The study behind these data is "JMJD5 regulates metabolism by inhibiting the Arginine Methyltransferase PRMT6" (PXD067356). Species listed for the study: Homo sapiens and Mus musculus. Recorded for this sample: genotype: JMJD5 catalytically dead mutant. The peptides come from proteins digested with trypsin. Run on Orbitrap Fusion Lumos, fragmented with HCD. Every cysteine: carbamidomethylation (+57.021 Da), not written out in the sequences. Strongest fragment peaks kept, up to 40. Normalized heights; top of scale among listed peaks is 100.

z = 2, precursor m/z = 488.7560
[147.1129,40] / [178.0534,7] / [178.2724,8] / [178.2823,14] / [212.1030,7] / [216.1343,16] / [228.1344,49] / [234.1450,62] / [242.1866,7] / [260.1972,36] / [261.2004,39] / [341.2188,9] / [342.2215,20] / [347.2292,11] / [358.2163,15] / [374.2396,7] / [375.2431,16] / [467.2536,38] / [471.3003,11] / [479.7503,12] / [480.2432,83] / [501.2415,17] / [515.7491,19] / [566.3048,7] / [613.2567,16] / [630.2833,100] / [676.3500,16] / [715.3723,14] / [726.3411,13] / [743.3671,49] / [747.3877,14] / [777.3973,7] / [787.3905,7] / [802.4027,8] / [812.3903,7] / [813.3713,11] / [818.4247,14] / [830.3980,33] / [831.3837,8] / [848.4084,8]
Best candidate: [Carbamyl]-RATEEISK
Estimated probability: 85%
Alternative assignments: none close
Modified residues: carbamylation on the N-terminus
Molecular formula: C39H69N13O16
Monoisotopic mass: 975.4985 Da
Mass error: -1.1 ppm
Share of listed intensity explained: 57%
Bonds covered: 5 of 7
Peak annotations: 147.11 = y1 | 234.15 = y2 | 347.23 = y3 | 777.40 = y7 | 501.24 = b4 | 630.28 = b5 | 743.37 = b6 | 830.40 = b7 | 216.13 = y2-H2O | 613.26 = b5-NH3 | 726.34 = b6-NH3 | 812.39 = b7-H2O | 813.37 = b7-NH3 | 715.37 = a6 | 802.40 = a7 | 479.75 = parent-H2O 2+ | 480.24 = parent-NH3 2+